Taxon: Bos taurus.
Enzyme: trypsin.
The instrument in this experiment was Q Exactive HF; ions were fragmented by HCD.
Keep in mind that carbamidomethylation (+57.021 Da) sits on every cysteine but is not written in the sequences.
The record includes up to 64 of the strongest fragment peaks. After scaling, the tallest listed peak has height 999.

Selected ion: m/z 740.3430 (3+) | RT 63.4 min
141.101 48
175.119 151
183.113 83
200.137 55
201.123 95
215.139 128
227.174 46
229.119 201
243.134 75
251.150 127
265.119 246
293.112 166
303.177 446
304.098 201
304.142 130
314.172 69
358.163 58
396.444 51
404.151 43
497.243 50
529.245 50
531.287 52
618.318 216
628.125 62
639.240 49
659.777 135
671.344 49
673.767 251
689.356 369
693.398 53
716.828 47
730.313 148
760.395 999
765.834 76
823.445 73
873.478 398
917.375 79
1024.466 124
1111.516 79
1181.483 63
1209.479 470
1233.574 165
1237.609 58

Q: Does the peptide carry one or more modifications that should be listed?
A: The answer is no.

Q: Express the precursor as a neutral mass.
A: M = (m/z − 1.00728) × 3 = 2218.007 Da.

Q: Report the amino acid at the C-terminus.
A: The residue is arginine (R).

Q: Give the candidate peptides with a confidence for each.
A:
1) GMDQAREEYEHLAASLDGAR (prob. 0.99)

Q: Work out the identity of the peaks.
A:
- y(1), 175.119
- y(3), 303.177
- y(5), 531.287
- y(6), 618.318
- y(7), 689.356
- y(8), 760.395
- y(9), 873.478
- b(3), 304.098
- b(8), 917.375
- b(10), 1209.479
- b(11)++, 673.767
- b(12)++, 730.313
- b(13)++, 765.834
- y(7)-H2O, 671.344
- a(10), 1181.483
- SL-H2O internal, 183.113
- SL internal, 201.123
- LD internal, 229.119
- HL internal, 251.150
- EY-CO internal, 265.119
- EY internal, 293.112

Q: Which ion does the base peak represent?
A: At m/z 760.395: y(8), corresponding to the last 8 residues (AASLDGAR), charge 1+.

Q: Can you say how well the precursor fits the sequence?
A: That is an error of -0.1 ppm, since the calculated m/z is 740.3430.

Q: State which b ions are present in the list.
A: b3, b8, b10, b11, b12 and b13.

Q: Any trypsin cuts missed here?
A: 1, located after R6.